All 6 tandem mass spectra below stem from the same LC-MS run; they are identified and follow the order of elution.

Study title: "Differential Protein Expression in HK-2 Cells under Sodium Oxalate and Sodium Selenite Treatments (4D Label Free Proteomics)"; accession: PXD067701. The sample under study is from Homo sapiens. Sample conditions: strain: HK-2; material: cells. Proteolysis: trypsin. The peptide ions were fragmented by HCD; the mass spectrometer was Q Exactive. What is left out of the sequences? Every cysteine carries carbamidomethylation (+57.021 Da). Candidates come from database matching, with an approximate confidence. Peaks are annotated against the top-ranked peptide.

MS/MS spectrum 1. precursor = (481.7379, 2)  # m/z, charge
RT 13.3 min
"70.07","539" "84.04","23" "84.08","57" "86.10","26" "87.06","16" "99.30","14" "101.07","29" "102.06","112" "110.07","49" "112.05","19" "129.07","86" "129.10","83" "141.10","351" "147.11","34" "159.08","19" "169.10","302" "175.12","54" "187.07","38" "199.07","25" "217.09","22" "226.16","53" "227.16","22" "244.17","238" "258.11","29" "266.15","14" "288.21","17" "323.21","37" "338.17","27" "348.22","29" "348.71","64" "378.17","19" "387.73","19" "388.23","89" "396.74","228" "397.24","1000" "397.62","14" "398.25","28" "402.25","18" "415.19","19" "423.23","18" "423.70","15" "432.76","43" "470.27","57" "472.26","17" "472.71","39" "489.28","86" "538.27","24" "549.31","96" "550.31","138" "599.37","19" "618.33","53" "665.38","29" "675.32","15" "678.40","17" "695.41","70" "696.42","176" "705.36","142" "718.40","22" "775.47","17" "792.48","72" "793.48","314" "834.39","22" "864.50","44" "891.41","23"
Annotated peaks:
imm. E-H2O 84.04
imm. L/I 86.10
imm. N 87.06
a2 101.07
imm. E 102.06
b2 129.07
y1 175.12
b3 258.11
y2 288.21
y3 402.25
y4-NH3 472.26
y4 489.28
y5 618.33
y6 705.36
y7 834.39
y8 891.41
Proposed sequence: AGESESNLR (probable)
Mods: none; Monoisotopic mass: 961.4465 Da; Explained intensity: 14%; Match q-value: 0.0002; Protein: Transitional endoplasmic reticulum ATPase (VCP, P55072); Specificity: one end was not made by the enzyme; Stretches of unproven order: none

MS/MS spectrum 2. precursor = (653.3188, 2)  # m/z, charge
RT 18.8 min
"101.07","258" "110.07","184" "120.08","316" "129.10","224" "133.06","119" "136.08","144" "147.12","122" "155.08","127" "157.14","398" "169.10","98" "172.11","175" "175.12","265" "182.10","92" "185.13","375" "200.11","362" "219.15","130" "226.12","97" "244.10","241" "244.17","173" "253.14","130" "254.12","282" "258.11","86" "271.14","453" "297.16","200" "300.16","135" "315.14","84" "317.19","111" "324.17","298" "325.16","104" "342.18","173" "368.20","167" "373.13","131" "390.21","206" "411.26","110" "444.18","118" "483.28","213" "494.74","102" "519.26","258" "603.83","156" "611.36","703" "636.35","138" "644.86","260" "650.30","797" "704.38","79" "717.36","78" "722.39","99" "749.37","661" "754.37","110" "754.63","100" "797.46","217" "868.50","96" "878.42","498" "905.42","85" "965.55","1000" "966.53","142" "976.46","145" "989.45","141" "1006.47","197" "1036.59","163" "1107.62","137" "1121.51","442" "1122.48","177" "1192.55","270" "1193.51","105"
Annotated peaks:
imm. Q 101.07
a2 157.14
y1 175.12
b2 185.13
b3 300.16
int. ADQ 315.14
y3 390.21
int. ADQE 444.18
y8-H2O++ 494.74
y4 519.26
y5 650.30
y6 749.37
y7 878.42
y8-NH3 989.45
y8 1006.47
y9 1121.51
y10 1192.55
Proposed sequence: IADQEVMETNR (confident)
Mods: none; Monoisotopic mass: 1304.6031 Da; Explained intensity: 36%; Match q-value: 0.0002; Protein: Pinin (PNN, Q9H307); Specificity: one end was not made by the enzyme; Stretches of unproven order: T9-N10

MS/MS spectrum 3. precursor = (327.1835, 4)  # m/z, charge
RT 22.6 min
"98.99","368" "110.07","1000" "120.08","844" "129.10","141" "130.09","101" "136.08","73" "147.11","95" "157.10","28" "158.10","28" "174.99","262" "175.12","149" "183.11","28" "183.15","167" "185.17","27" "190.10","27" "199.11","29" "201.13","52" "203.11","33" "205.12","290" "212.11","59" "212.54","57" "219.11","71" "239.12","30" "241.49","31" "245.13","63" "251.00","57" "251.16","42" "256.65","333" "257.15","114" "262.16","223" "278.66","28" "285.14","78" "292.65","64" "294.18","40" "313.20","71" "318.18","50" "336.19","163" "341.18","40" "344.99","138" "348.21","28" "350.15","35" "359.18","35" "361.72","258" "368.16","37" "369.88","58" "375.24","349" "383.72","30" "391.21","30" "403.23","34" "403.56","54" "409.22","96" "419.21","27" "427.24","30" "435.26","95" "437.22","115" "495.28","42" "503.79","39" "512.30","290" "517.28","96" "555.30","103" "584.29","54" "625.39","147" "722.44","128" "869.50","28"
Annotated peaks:
imm. H 110.07
imm. F 120.08
y1-NH3 158.10
y1 175.12
int. LS-H2O 183.11
b2 199.11
int. LS 201.13
int. TT 203.11
b4++ 219.11
int. TH 239.12
y6+++ 241.49
y2-NH3 245.13
y4++ 256.65
y2 262.16
int. HF 285.14
b5++ 292.65
y5++ 313.20
y8+++ 336.19
b6++ 341.18
int. PLH 348.21
y6++ 361.72
y9+++ 369.88
y3 375.24
y10+++ 403.56
b4-H2O 419.21
y7++ 435.26
b4 437.22
y8-NH3++ 495.28
y8++ 503.79
y4 512.30
b5 584.29
y5 625.39
y6 722.44
y7 869.50
Proposed sequence: PTTHFPLHLSR (probable)
Mods: none; Monoisotopic mass: 1304.6990 Da; Explained intensity: 65%; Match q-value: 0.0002; Protein: Sentrin-specific protease 1 (SENP1, Q9P0U3); Stretches of unproven order: none

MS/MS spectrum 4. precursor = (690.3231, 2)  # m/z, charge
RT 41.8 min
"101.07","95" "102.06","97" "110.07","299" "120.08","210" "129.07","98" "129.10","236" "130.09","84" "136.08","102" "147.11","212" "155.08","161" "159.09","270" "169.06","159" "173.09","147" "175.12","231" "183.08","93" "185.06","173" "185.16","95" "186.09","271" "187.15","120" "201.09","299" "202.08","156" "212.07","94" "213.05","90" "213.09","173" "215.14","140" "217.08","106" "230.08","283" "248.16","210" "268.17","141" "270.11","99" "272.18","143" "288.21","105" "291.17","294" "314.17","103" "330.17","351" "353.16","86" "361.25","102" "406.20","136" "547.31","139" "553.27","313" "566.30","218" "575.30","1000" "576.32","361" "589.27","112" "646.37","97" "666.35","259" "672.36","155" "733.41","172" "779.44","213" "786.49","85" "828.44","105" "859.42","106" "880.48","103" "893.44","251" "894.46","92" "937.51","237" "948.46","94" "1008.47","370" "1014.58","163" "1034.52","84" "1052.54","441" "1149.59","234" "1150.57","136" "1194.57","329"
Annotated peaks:
imm. Q 101.07
imm. W 159.09
b2-NH3 169.06
y1 175.12
b2 186.09
y4 547.31
y9-NH3++ 589.27
y6 733.41
y7 893.44
y8 1008.47
y9 1194.57
Proposed sequence: GQWDCSVCLVR (confident)
Mods: only the fixed ones; Monoisotopic mass: 1378.6122 Da; Explained intensity: 20%; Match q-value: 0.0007; Protein: E3 SUMO-protein ligase RanBP2 (RANBP2, P49792); Specificity: one end was not made by the enzyme; Stretches of unproven order: G1-Q2, S6-V7, C8-V10

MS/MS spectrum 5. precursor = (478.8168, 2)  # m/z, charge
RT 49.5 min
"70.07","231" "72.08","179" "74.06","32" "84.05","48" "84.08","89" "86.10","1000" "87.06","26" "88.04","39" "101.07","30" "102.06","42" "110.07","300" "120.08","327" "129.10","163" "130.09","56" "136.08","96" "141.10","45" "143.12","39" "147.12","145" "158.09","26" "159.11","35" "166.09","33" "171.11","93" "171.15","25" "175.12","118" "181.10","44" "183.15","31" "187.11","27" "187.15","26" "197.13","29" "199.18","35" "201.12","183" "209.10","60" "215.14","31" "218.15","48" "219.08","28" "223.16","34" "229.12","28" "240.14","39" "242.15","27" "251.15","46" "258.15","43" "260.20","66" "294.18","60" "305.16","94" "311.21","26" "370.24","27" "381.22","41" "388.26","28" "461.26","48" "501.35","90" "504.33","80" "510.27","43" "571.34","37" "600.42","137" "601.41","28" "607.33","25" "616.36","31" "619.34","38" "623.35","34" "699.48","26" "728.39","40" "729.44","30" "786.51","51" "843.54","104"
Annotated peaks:
imm. V 72.08
imm. Q-NH3 84.05
imm. K-NH3 84.08
imm. L/I 86.10
imm. Q 101.07
y1-H2O 129.10
y1-NH3 130.09
a2 143.12
y1 147.12
int. SV-CO 159.11
b2 171.11
int. SV 187.11
b3-H2O 240.14
int. LQ 242.15
b3 258.15
y2 260.20
y3 388.26
y4 501.35
y5 600.42
y6 699.48
y7 786.51
y8 843.54
Proposed sequence: LGSVVLQLK (confident)
Mods: none; Monoisotopic mass: 955.6066 Da; Explained intensity: 49%; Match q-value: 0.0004; Protein: ATP-dependent RNA helicase DHX15 (DHX15, O43143); Specificity: one end was not made by the enzyme; Stretches of unproven order: none

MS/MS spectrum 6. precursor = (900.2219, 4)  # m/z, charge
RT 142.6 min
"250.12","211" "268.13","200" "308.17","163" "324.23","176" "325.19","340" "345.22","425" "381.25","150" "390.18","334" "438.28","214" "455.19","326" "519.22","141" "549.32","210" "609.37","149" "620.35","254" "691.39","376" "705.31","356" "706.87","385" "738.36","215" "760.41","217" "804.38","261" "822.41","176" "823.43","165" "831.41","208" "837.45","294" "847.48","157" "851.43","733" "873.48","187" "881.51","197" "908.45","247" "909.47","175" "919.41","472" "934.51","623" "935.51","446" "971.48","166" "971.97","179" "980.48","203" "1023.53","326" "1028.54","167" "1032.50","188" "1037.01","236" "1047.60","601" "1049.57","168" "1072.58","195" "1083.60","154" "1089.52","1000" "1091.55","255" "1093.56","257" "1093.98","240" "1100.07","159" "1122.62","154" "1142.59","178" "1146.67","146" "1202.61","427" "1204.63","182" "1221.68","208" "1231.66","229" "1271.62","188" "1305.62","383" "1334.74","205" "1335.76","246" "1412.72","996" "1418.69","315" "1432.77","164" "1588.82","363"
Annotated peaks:
b3 308.17
int. LIP 324.23
int. GLIP 381.25
y3 390.18
int. PNQD 455.19
y4 519.22
b5 549.32
int. PLLGID 609.37
b6 620.35
b7 691.39
y5 705.31
y12++ 706.87
y6 804.38
b15++ 822.41
a8 823.43
b8 851.43
y7 919.41
b19-H2O++ 971.48
b19-NH3++ 971.97
b19++ 980.48
y8 1032.50
b20++ 1037.01
y9 1089.52
b21++ 1093.56
y10 1202.61
y22++ 1204.63
b12 1305.62
y12 1412.72
Proposed sequence: GHLQIAACPNQDPLQGTTGLIPLLGIDVWEHAY (confident)
Mods: only the fixed ones; Monoisotopic mass: 3596.8086 Da; Explained intensity: 50%; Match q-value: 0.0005; Protein: Superoxide dismutase [Mn], mitochondrial (SOD2, P04179); Specificity: one end was not made by the enzyme; Stretches of unproven order: G1-L3, Q4-I5, P9-Q11, P13-Q15, G16-G19, P22-L23, H31-Y33